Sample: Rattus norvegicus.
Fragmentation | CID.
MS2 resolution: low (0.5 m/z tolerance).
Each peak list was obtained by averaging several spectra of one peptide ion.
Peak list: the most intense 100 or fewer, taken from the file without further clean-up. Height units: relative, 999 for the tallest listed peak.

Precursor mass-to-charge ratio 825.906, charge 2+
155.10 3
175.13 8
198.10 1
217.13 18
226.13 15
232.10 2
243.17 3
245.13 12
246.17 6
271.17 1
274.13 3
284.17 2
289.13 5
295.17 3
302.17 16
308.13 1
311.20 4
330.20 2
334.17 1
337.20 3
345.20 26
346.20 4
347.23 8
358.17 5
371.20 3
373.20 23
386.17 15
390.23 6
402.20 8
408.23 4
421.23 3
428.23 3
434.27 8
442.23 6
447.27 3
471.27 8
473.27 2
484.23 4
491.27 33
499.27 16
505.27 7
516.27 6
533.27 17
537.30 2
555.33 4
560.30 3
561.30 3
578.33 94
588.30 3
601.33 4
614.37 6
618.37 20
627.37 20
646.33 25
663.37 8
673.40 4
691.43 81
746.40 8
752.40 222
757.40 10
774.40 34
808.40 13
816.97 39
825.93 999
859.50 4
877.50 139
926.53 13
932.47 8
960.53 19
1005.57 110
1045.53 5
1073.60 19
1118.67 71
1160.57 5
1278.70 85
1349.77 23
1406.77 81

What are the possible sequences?
1. FPGAC(cam)LQWLSGSTAR: very strong, 99%

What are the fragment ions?
| m/z | ion |
|---|---|
| 752.40 | y14++ |
| 877.50 | y8 |
| 1005.57 | y9 |
| 578.33 | y6 |
| 1278.70 | y11 |
| 691.43 | y7 |
| 1406.77 | y13 |
| 1118.67 | y10 |
| 816.97 | parent-H2O++ |
| 774.40 | b7 |
| 491.27 | y5 |
| 345.20 | a4 |
| 646.33 | b6 |
| 1349.77 | y12 |
| 373.20 | b4 |
| 618.37 | a6 |
| 1073.60 | b9 |
| 960.53 | b8 |
| 217.13 | a2 |
| 533.27 | b5 |
| 302.17 | b3 |
| 245.13 | b2 |
| 757.40 | b7-NH3 |
| 175.13 | y1 |
| 434.27 | y4 |
| 347.23 | y3 |
| 932.47 | a8 |
| 746.40 | a7 |
| 505.27 | a5 |
| 246.17 | y2 |
| 516.27 | b5-NH3 |
| 1045.53 | a9 |
| 1160.57 | b10 |

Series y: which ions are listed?
y1, y2, y3, y4, y5, y6, y7, y8, y9, y10, y11, y12, y13 and y14.

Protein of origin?
Cytochrome P450 4A2 (Cyp4a2, P20816), residues 79 to 93.

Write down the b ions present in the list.
b2, b3, b4, b5, b6, b7, b8, b9 and b10.

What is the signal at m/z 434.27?
Peak at m/z 434.27, assigned y4: the last 4 residues (STAR), charge 1+.